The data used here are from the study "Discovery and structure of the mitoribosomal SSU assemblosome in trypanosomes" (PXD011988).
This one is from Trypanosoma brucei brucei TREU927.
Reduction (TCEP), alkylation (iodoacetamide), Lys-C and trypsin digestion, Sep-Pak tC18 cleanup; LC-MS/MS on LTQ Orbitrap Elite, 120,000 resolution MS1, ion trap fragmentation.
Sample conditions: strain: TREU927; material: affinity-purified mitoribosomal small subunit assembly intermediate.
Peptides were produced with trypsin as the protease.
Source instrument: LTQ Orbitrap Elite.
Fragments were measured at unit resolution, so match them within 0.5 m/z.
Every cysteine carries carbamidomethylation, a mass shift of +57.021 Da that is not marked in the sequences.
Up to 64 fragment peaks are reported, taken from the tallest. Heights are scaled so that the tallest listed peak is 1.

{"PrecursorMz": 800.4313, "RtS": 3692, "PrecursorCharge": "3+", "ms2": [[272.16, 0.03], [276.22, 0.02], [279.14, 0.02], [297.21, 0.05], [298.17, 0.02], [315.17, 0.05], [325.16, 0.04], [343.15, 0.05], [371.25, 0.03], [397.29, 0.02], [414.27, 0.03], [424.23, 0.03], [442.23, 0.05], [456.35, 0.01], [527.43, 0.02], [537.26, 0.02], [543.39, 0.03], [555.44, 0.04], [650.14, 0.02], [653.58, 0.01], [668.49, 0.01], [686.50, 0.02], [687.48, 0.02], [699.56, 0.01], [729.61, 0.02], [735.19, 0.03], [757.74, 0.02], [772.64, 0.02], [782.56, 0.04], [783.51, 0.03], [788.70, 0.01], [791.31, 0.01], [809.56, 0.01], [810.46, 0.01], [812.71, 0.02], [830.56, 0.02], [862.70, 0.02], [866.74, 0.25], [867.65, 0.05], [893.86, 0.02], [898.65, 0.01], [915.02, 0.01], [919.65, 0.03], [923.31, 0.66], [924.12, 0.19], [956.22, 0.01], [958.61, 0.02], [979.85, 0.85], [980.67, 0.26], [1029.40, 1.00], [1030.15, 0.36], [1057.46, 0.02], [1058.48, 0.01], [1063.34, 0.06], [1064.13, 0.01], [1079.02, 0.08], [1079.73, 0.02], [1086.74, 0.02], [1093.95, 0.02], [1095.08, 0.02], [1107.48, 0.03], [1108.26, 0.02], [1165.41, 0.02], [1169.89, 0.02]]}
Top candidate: AN[Deamidated]GVVIINCSLTSEQLRPWLK - 85%
Modified residues: deamidation on N2
Molecular formula: C106H175N29O32S
Error: +1.8 ppm
Matched intensity: 66%
Cleavages seen: 9 of 20
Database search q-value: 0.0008
Observed mass: 2398.272 Da
Stretches of unproven order: A1-N2, S10-R17, P18-K21
Fragment matches: 272.16: y4^2, 315.17: a4, 325.16: b4-H2O, 343.15: b4, 424.23: b5-H2O, 442.23: b5, 537.26: b6-H2O, 543.39: y4, 555.44: b6, 729.61: y12^2, 782.56: b8, 866.74: y14^2, 923.31: y15^2, 979.85: y16^2, 1029.40: y17^2 or b10, 1079.02: y18^2, 1107.48: y19^2